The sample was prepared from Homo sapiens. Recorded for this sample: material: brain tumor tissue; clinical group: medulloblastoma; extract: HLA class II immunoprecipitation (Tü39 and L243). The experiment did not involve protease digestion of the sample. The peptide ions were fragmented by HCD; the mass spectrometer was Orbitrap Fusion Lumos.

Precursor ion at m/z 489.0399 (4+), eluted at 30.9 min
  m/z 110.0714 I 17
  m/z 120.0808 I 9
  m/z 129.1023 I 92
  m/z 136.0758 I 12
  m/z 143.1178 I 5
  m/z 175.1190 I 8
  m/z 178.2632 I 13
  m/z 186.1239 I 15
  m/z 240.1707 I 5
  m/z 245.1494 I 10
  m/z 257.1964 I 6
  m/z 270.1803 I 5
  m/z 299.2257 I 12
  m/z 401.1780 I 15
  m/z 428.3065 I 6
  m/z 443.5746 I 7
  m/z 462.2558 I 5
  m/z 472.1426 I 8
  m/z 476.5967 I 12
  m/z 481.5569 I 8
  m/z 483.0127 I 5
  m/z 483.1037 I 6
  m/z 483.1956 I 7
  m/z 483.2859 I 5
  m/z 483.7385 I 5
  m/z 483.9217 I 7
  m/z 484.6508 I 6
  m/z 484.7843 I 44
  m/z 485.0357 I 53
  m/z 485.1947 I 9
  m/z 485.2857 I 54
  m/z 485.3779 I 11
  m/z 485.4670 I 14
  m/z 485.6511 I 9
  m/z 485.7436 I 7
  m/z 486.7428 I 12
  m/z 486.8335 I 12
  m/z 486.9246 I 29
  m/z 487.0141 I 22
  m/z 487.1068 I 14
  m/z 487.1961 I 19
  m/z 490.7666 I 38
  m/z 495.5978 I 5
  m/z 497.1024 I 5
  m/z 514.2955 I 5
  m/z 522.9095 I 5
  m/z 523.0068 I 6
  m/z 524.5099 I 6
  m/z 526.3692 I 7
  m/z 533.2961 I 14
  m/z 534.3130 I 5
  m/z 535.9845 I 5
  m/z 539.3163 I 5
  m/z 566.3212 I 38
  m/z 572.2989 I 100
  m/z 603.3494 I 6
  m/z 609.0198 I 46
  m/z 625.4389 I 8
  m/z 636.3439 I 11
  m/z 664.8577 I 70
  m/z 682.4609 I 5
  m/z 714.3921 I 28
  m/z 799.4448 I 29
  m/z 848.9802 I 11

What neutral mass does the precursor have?
1952.130 Da, which is the difference m/z − 1.00728 multiplied by 4.

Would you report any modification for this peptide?
No modifications to list.

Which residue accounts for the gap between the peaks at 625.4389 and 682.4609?
Spacing 57.0220 -> glycine (G), residue mass 57.0215.

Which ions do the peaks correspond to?
b2 2+ 129.1023, Imm-Y 136.0758, y1 175.1190, internal GK 186.1239, b2-NH3 240.1707, b2 257.1964, internal VGI 270.1803, y12 3+ 443.5746, y8 2+ 462.2558, y13 3+ 476.5967, precursor-NH3 4+ 484.7843, precursor-NH3 4+ 13C 485.0357, y5-H2O 485.2857, y9 2+ 490.7666, y14 3+ 514.2955, b5 526.3692, y15 3+ 533.2961, y16 3+ 566.3212, y10 2+ 572.2989, y17 3+ 609.0198, b6 625.4389, y11 2+ 636.3439, y12 2+ 664.8577, b7 682.4609, y13 2+ 714.3921, y15 2+ 799.4448, y16 2+ 848.9802

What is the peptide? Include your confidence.
#1 KKVGIVGKYGTRYGASLR (99%)

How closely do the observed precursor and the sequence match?
m/z (calc) = 489.0403; error = -0.8 ppm.

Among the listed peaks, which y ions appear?
y1, y8, y9, y10, y11, y12, y13, y14, y15, y16 and y17.